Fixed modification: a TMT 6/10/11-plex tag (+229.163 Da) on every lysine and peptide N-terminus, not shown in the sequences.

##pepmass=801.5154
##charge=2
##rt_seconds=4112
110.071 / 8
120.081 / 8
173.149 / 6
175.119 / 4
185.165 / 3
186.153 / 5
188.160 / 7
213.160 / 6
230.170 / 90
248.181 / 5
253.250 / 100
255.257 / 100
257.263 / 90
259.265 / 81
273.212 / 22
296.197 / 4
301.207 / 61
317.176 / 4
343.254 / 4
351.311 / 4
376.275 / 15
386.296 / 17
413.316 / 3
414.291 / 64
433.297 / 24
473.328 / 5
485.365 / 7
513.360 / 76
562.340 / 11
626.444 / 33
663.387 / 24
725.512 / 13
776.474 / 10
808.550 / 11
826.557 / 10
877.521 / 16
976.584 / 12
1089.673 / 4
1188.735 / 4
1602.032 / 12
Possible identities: unknown

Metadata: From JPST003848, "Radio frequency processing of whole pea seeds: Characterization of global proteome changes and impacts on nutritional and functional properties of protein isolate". The sample was prepared from Lathyrus oleraceus subsp. oleraceus. Conditions of this sample: material: seed protein isolate. Enzymatic digestion was performed using trypsin. Run on Q Exactive.